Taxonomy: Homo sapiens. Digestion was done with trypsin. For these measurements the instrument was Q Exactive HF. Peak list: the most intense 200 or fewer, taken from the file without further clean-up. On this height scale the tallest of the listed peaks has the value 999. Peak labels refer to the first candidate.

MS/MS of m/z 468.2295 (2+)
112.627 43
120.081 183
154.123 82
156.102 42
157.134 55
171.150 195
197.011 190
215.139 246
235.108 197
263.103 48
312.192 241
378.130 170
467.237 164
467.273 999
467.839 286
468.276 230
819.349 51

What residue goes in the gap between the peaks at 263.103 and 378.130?
A difference of 115.027 is observed; it matches aspartate (D), residue mass 115.027.

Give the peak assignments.
215.14	y_2 +PV
312.19	y_3 +P
263.10	b_2 +DF
378.13	b_3 +D
235.11	a_2
120.08	F immonium

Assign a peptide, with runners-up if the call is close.
DFDFVPPV
P(correct): 98%
Could also be: none

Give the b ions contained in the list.
b2 and b3.

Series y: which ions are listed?
y2 and y3.

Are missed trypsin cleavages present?
None.